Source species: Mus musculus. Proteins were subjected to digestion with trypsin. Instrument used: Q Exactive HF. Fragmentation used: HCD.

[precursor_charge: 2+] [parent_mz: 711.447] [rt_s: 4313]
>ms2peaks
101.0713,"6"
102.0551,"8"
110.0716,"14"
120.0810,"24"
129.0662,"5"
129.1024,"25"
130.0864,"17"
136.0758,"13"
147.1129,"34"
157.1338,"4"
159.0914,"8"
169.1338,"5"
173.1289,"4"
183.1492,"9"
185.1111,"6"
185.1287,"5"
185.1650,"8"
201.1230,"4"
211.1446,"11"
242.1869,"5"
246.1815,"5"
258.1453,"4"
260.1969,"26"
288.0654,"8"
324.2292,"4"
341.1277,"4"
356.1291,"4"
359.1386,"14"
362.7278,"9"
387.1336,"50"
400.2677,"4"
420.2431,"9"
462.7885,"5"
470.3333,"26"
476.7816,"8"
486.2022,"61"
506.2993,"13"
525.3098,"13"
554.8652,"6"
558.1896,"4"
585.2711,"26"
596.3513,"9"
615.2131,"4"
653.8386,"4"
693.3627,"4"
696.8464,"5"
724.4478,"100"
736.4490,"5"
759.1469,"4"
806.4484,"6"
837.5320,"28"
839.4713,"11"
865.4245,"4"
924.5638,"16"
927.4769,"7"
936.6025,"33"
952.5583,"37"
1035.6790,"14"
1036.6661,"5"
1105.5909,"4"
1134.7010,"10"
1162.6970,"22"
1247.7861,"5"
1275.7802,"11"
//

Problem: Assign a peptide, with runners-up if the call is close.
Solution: LAEIRQQIPILK - 0.99

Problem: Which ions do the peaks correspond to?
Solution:
101.0713,Q immonium
102.0551,E immonium
129.1024,y(1)-H2O
130.0864,y(1)-NH3
147.1129,y(1)
157.1338,a(2)
185.1287,b(2)
242.1869,y(2)-H2O
260.1969,y(2)
324.2292,int IPI
420.2431,b(7)(2+)
470.3333,y(4)
476.7816,b(8)(2+)
525.3098,b(9)(2+)
554.8652,y(9)(2+)
839.4713,b(7)
924.5638,a(8)
952.5583,b(8)
1134.7010,a(10)
1162.6970,b(10)
1247.7861,a(11)
1275.7802,b(11)

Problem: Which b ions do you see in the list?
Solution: b2, b7, b8, b9, b10 and b11.

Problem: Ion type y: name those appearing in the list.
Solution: y1, y2, y4 and y9.